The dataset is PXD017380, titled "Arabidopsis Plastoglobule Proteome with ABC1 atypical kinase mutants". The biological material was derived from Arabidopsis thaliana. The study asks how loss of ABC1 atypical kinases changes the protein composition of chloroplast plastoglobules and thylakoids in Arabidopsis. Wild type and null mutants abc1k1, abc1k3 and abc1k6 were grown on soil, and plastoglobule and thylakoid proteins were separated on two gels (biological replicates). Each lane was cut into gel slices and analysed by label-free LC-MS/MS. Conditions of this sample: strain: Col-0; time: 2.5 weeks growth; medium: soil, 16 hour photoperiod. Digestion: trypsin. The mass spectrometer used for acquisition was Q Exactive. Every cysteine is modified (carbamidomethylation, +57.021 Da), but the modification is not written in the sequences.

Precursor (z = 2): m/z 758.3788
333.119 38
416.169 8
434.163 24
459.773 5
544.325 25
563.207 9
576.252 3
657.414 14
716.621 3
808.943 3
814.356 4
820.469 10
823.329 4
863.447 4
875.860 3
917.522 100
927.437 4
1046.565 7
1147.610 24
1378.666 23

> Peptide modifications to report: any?
No, there is none to report.

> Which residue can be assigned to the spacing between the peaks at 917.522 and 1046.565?
The gap amounts to 129.043; the matching residue is glutamate (E) at residue mass 129.043.

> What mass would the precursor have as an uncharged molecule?
1514.743 Da, obtained as 2 × (m/z − 1.00728).

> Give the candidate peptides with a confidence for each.
HACTEPYIIAANR
Probability correct: 99%

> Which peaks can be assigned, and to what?
- y8, 917.522
- y5, 544.325
- y10, 1147.610
- y12, 1378.666
- y6, 657.414
- y7, 820.469
- y9, 1046.565

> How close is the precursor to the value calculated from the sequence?
Theoretical m/z 758.3723; mass error +8.6 ppm.

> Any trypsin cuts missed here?
Zero.

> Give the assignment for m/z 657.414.
m/z 657.414 is identified as y6, representing the last 6 residues (IIAANR), charge 1+.

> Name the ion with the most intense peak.
It is y8 at m/z 917.522: the last 8 residues (PYIIAANR), charge 1+.